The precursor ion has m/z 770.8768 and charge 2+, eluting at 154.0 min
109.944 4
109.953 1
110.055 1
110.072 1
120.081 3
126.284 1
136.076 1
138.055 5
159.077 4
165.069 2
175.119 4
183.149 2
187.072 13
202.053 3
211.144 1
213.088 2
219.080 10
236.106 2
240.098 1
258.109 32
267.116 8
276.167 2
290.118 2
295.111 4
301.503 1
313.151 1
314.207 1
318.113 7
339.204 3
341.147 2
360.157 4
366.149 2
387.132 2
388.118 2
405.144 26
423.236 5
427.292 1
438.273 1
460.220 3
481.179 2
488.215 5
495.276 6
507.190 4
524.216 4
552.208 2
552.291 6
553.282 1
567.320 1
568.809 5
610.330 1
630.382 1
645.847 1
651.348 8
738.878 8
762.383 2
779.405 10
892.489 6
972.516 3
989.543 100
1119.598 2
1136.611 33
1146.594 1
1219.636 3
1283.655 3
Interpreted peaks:
imm(F)	120.081
a2	159.077
y1	175.119
internal-PI-CO	183.149
b2	187.072
internal-PI	211.144
internal-AM[+15.9949]	219.080
b3-H2O	240.098
b3	258.109
internal-M[+15.9949]F-CO	267.116
y2	276.167
internal-AAM[+15.9949]	290.118
internal-M[+15.9949]F	295.111
internal-PIQ	339.204
b4-CH4SO	341.147
internal-AM[+15.9949]F	366.149
b4-H2O	387.132
b4	405.144
y3	423.236
internal-PIQV	438.273
b5-CH4SO	488.215
y8^2	495.276
a5	524.216
b5	552.208
y9^2	568.809
y5	651.348
precursor-CH4SO^2	738.878
y6-NH3	762.383
y6	779.405
y7	892.489
y8-NH3	972.516
y8	989.543
y9	1136.611
y10	1283.655
Possible peptides:
#1 DAAM[+15.9949]FPIQVEFTR: confident, 99%
Molecular formula: C69H105N17O21S
Calculated mass: 1539.7392 Da
Mass error: -0.1 ppm
Bond coverage: 10 of 12
Neutral mass: 1539.739 Da

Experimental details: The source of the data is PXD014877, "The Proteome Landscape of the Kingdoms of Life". Recorded for this sample: organism: Gallus gallus; fraction: high-pH fraction 7. Proteins were proteolysed with trypsin. Instrument: Q Exactive, HCD.